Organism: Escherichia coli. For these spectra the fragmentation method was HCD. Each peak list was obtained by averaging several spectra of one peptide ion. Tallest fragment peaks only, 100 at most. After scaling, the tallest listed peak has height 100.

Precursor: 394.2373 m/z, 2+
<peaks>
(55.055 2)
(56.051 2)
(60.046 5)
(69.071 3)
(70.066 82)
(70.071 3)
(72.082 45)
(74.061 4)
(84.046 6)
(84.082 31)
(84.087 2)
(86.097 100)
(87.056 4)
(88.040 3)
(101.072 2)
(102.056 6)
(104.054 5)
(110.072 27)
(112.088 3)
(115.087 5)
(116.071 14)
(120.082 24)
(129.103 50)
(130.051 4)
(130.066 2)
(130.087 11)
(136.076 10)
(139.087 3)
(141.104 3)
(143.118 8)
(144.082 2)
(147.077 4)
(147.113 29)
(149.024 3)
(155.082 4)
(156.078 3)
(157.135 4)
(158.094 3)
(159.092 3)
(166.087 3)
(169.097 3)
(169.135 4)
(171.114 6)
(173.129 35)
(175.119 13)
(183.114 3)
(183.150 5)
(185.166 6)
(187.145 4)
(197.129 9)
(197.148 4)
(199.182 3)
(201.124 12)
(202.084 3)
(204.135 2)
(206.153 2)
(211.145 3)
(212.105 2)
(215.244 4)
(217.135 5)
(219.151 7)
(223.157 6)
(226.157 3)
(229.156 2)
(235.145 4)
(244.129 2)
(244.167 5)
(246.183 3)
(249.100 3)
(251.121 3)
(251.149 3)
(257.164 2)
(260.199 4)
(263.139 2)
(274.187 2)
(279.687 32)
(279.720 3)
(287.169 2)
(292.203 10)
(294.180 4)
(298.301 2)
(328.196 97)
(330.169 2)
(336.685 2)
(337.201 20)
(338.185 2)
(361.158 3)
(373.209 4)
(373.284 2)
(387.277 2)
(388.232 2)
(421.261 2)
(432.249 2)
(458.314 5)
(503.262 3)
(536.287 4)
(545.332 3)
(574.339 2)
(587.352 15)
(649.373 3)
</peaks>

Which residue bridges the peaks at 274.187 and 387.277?
The distance between the peaks is 113.090, which fits the residue mass of leucine or isoleucine (L/I), 113.084.

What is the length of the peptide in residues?
It contains 7 residues.

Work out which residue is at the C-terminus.
Arginine [R].

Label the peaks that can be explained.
[(60.046, "a1"), (72.082, "V immonium"), (84.046, "E-H2O immonium"), (86.097, "L/I immonium"), (102.056, "E immonium"), (112.088, "R-NH3 immonium"), (158.094, "y1-NH3"), (173.129, "a2"), (175.119, "y1"), (183.114, "b2-H2O"), (201.124, "b2"), (257.164, "y2-NH3"), (274.187, "y2"), (294.180, "y5++"), (330.169, "b3"), (387.277, "y3"), (458.314, "y4"), (587.352, "y5")]

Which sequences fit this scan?
SLEALVR
Certainty: high, 99%

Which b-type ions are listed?
b2 and b3.

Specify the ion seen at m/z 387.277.
You are looking at y3 at m/z 387.277, which corresponds to the last 3 residues (LVR), charge 1+.